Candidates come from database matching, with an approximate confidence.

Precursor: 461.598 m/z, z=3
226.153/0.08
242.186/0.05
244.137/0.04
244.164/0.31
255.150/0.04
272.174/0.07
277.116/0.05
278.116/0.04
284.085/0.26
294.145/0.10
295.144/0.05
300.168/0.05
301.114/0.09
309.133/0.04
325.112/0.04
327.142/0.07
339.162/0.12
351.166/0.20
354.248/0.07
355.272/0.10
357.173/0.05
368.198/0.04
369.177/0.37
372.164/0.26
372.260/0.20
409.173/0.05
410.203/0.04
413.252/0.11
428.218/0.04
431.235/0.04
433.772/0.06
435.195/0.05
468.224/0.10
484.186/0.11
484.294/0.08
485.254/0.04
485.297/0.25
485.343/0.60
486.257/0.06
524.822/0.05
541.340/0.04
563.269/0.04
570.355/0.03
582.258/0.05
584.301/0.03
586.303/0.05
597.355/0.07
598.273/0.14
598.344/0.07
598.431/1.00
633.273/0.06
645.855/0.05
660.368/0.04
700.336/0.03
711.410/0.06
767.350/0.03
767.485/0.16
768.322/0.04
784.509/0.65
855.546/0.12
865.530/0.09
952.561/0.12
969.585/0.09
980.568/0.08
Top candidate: GNELNAWILKPK - almost certain, 99%
PTMs: none | Chemical formula: C64H103N17O17 | Calculated monoisotopic mass: 1381.7718 Da | Cleavages seen: 8 of 11
Fragment assignments: 244.164 [y2+], 372.260 [y3+], 485.343 [y4+], 598.431 [y5+], 784.509 [y6+], 855.546 [y7+], 969.585 [y8+], 485.297 [y8++], 301.114 [b3+], 226.153 [y2-H2O+], 354.248 [y3-H2O+], 767.485 [y6-NH3+], 952.561 [y8-NH3+], 597.355 [y10-H2O++], 284.085 [b3-NH3+], 582.258 [b6-NH3+], 767.350 [b7-H2O+], 768.322 [b7-NH3+], 242.186 [LK internal], 272.174 [WI-CO internal], 300.168 [WI internal], 355.272 [ILK internal], 372.164 [NAW internal], 413.252 [WIL internal], 484.294 [AWIL internal], 485.254 [LNAW internal]

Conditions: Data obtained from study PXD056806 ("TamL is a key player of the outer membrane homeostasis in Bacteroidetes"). The sample was sourced from Flavobacterium johnsoniae. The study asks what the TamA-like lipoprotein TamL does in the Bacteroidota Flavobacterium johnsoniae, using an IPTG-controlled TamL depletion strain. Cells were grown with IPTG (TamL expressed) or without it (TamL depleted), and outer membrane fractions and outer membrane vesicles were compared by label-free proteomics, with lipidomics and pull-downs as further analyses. Experimental condition: medium: CYE medium. Digestion: trypsin. Measured on timsTOF Pro.